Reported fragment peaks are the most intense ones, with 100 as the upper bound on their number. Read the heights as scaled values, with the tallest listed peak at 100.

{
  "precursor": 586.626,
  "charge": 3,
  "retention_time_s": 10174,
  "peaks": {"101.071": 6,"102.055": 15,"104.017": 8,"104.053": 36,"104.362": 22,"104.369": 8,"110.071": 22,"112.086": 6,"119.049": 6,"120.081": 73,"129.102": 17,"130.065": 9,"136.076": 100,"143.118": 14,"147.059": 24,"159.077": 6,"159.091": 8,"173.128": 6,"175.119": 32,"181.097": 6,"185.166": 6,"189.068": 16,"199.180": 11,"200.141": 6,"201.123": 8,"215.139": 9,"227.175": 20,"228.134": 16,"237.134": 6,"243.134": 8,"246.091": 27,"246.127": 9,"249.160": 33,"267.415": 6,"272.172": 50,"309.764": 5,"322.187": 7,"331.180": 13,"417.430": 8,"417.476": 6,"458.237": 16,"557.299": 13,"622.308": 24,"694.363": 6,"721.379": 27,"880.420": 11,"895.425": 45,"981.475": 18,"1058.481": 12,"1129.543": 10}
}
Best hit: MGGLLSAFTGEHVGEPR
Probability: 99%
Modified residues: none
Molecular formula: C76H120N22O24S
Calculated mass: 1756.8567 Da
Bonds covered: 9 of 16
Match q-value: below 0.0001
Measured neutral mass: 1756.856 Da
Assigned peaks:
120.081 → immonium F
272.172 → y2+
104.053 → immonium M
175.119 → y1+
246.091 → b3+
110.071 → immonium H
981.475 → y9+
189.068 → b2+
228.134 → int. GGL
458.237 → y4+
102.055 → immonium E
557.299 → y5+
880.420 → y8+
694.363 → y6+
112.086 → immonium R-NH3

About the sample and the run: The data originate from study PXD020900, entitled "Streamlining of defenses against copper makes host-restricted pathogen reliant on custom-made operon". The biological material was derived from Bordetella bronchiseptica. Protein digestion was performed with trypsin. MS instrument: Q Exactive.